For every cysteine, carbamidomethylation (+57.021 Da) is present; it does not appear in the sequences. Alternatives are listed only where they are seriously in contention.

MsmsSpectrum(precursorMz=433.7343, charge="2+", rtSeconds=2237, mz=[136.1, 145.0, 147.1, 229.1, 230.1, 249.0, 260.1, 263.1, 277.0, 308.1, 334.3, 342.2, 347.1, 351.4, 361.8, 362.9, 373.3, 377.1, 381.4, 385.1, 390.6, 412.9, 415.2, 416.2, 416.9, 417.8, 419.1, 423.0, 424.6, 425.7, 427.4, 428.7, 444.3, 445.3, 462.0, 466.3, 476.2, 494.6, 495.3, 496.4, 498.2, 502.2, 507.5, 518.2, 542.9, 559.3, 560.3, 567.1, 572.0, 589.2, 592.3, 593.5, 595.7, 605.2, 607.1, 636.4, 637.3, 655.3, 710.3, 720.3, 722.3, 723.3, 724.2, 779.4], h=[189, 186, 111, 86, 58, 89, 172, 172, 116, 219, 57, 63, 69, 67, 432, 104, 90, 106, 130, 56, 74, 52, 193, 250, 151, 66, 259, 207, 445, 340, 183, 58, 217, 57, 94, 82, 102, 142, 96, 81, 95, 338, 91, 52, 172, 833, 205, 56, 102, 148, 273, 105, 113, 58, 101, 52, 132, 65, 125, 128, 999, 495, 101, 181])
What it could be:
1. SGYDALLK (prob. 99%)
Calculated monoisotopic mass: 865.4545 Da; Precursor error: -0.6 ppm; Bonds covered: 7 of 7; Neutral mass: 865.454 Da
Marked peaks: 147.1: y1 +K | 260.1: y2 +L | 373.3: y3 +L | 444.3: y4 +A | 559.3: y5 +D | 722.3: y6 +Y | 361.8: y6(2+) | 779.4: y7 +G | 145.0: b2 +SG | 308.1: b3 +Y | 720.3: b7 | 476.2: b5-18 | 589.2: b6-18 | 424.6: prec-18(2+) | 136.1: imm Y | 445.3: y4+i | 560.3: y5+i | 723.3: y6+i

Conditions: Digested with trypsin. Frag. method: CID. MS2 resolution: low (0.5 m/z tolerance).